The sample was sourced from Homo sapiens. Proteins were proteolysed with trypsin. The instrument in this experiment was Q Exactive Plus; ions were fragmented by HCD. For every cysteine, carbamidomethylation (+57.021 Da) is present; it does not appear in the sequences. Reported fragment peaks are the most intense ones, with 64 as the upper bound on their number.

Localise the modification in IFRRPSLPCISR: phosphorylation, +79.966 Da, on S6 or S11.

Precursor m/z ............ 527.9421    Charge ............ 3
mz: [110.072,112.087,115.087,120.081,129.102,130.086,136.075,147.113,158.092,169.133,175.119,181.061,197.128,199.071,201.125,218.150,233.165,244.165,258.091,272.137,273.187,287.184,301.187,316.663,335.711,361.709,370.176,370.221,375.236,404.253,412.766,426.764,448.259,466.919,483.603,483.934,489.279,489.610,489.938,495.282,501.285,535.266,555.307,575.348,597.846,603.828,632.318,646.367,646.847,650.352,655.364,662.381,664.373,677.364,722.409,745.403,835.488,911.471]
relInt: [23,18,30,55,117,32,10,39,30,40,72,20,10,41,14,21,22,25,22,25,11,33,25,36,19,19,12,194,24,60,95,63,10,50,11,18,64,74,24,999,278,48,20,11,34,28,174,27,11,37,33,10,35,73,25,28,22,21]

The fragment evidence, y5++ at 316.663, y4 at 535.266 and y5 at 632.318, agrees with S6 but not with S11. The peptide is IFRRPS(+79.97)LPCISR, with the modification on S6.

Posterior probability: 99%
Matched peaks:
175.119 y1
375.236 y3
535.266 y4
632.318 y5
316.663 y5++
745.403 y6
287.184 b4++
335.711 b5++
158.092 y1-NH3
911.471 y8-H3PO4
370.221 b6-H3PO4++
426.764 b7-H3PO4++
555.307 b9-H3PO4++
655.364 b11-H3PO4++
233.165 a2
495.282 prec-H3PO4+++
201.125 int(IS)
258.091 int(PC)
112.087 immonium R-NH3
120.081 immonium F